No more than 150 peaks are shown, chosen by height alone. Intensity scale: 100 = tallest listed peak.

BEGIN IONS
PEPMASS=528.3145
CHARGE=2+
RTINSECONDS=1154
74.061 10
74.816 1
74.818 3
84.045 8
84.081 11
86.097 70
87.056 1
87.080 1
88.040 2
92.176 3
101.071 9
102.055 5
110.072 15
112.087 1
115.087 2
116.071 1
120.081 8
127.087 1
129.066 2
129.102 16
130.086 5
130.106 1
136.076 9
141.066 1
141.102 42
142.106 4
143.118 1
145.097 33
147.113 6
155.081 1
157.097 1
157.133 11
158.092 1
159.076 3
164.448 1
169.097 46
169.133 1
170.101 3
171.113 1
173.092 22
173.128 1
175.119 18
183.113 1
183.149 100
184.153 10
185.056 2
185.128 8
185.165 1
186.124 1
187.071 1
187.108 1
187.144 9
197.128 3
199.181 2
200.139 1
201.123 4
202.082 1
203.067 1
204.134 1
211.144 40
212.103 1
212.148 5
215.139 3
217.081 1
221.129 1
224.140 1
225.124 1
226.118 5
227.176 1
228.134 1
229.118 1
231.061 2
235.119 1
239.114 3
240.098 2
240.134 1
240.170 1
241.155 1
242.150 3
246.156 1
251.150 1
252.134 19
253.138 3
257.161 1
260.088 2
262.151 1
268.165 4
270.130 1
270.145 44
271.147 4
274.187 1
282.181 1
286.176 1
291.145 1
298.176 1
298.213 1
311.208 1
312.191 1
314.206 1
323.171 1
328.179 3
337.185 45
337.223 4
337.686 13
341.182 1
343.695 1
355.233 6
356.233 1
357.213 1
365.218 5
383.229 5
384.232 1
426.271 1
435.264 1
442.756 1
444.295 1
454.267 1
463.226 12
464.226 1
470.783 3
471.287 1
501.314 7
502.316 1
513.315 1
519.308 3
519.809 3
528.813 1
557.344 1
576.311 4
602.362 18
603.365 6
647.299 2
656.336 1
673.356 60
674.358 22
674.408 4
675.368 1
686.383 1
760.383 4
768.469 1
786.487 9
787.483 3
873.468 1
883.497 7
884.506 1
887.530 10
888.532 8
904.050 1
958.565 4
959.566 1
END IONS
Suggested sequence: PATLATGAVVR
Confidence: high
Modified residues: none
Elemental formula: C46H82N14O14
Calculated monoisotopic mass: 1054.6135 Da
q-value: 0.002
Peaks accounted for:
immonium L/I	86.097
b2	169.097
b3	270.145
a2	141.102
b3-H2O	252.134
y6	602.362
y1	175.119
immonium T	74.061
y9	887.530
y8	786.487
y9 isotope	888.532
y5	501.314
a4	355.233
y6 isotope	603.365
b4-H2O	365.218
b4	383.229
y10	958.565
a2 isotope	142.106
internal-ATL-H2O	268.165
b3 isotope	271.147
prec-H2O++ isotope	519.809
b2 isotope	170.101
b3-H2O isotope	253.138
prec-H2O++	519.308
y10-H2O++	470.783
a3	242.150
internal-ATL	286.176
y5 isotope	502.316
y10 isotope	959.566
y2-NH3	257.161
a5	426.271
b5	454.267
internal-GAV	228.134
immonium R-NH3	112.087
internal-ATLA	357.213
b4 isotope	384.232
y8-H2O	768.469
y9-H2O++	435.264
y2	274.187
y10-H2O++ isotope	471.287
y1-NH3	158.092
y4	444.295
a4 isotope	356.233

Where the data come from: The sample material stems from Aliivibrio salmonicida LFI1238. Sample conditions: strain: LFI1238; medium: minimal medium with 1% beta-chitin as sole carbon source; time: mid-exponential phase. The digestion used trypsin. MS/MS on Q Exactive, fragmentation by HCD.